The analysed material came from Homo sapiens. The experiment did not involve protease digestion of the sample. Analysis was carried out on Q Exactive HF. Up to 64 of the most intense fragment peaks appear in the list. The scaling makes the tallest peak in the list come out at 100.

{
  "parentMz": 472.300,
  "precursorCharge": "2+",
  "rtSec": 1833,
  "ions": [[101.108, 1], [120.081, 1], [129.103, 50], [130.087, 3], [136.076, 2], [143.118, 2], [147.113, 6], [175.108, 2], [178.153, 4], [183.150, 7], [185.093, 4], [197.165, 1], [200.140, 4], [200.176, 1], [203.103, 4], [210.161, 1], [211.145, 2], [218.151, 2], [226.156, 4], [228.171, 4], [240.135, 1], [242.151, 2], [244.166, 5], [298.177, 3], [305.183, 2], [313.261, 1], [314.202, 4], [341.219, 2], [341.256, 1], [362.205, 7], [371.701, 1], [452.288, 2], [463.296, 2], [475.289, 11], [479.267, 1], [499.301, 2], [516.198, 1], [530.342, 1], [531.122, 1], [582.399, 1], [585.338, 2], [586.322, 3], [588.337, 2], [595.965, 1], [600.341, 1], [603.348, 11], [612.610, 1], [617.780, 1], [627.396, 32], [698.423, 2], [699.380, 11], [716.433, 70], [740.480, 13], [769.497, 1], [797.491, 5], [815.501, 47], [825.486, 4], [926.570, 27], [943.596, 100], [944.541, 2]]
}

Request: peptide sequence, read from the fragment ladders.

Since the precursor at m/z 472.300 has charge 2+, its neutral mass is 942.585 Da.

We read the y series from the C-terminus, starting from water plus a proton (19.018):
y1 147.113: +128.095 = K
y2 218.151: +71.038 = A
y3 305.183: +87.032 = S
y4 362.205: +57.022 = G
y5 475.289: +113.084 = L/I
y6 603.348: +128.059 = Q
y7 716.433: +113.085 = L/I
y8 815.501: +99.068 = V
The last y ion falls 128.09 short of MH+, which corresponds to K

The b-ion series, read from the N-terminus, with a start of 1.007 (one proton):
b2 228.171: +227.164 = a gap that could be K + V
b3 341.256: +113.085 = L/I
b5 582.399: +241.143 = a gap that could be L/I + Q
b? 797.491: +215.092 = a gap that could be N + T, or Q + S
Taking water and the last b ion from MH+ leaves 128.09 = K

Peptide: KVLQIGSAK | calculated mass: 942.586 Da. Note that the steps do not separate L from I.

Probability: 0.99
Labelled peaks:
  101.108 a(1)+
  129.103 y(1)-H2O+
  130.087 y(1)-NH3+
  147.113 y(1)+
  200.140 y(2)-H2O+
  200.176 a(2)+
  210.161 b(2)-H2O+
  211.145 b(2)-NH3+
  218.151 y(2)+
  226.156 b(4)-H2O++
  228.171 b(2)+
  305.183 y(3)+
  313.261 a(3)+
  341.219 VLQ internal
  341.256 b(3)+
  362.205 y(4)+
  452.288 b(4)-NH3+
  463.296 parent-H2O++
  475.289 y(5)+
  582.399 b(5)+
  585.338 y(6)-H2O+
  586.322 y(6)-NH3+
  603.348 y(6)+
  698.423 y(7)-H2O+
  716.433 y(7)+
  769.497 a(8)+
  797.491 b(8)+
  815.501 y(8)+
  943.596 parent+